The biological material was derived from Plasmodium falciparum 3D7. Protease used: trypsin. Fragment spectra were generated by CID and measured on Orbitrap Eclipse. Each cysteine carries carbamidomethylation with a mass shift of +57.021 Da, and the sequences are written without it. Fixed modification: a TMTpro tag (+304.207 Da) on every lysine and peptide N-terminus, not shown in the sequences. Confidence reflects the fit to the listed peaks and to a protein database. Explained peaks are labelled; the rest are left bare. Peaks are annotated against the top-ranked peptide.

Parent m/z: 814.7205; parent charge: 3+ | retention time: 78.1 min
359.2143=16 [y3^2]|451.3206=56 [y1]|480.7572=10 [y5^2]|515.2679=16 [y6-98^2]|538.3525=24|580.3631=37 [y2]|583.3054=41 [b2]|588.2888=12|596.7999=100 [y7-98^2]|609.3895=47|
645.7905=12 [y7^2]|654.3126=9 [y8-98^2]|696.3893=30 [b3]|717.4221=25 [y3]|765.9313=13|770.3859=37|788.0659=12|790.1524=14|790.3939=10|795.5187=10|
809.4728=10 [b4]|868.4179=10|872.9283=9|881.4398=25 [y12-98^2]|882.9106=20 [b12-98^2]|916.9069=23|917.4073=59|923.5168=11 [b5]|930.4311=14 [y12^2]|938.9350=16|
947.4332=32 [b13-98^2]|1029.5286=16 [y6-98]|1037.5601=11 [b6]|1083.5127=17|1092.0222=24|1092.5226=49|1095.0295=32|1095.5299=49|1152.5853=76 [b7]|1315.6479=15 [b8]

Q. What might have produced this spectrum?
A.
- YDILNNDYS[+79.9663]NEHEK: 99%

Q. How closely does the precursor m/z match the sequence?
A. Referenced to the computed m/z of 814.7205, the error is 0.0 ppm.

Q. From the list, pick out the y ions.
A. y1, y2, y3, y5, y7 and y12.